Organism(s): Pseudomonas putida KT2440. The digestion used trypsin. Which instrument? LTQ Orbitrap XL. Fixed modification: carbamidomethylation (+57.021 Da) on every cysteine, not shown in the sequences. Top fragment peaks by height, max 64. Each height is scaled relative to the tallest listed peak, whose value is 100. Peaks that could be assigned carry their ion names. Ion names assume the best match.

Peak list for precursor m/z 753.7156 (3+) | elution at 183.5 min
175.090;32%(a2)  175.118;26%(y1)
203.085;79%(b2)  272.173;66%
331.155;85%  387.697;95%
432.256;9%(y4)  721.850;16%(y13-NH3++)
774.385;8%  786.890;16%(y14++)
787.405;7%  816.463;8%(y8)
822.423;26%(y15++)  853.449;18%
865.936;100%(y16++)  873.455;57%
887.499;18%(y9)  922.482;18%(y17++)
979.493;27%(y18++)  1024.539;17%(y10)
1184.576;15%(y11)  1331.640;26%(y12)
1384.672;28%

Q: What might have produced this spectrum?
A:
- MAVNLSAIQFCHAGLVDSVAR (prob. 0.99)

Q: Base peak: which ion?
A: m/z: 865.936 | Ion: y16++ | Description: the last 16 residues (SAIQFCHAGLVDSVAR), charge 2+

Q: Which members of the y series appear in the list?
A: y1, y4, y8, y9, y10, y11, y12, y14, y15, y16, y17 and y18.

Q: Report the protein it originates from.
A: cyclic-guanylate-specific phosphodiesterase (PP_3581, Q88GY4), residues 525 to 545.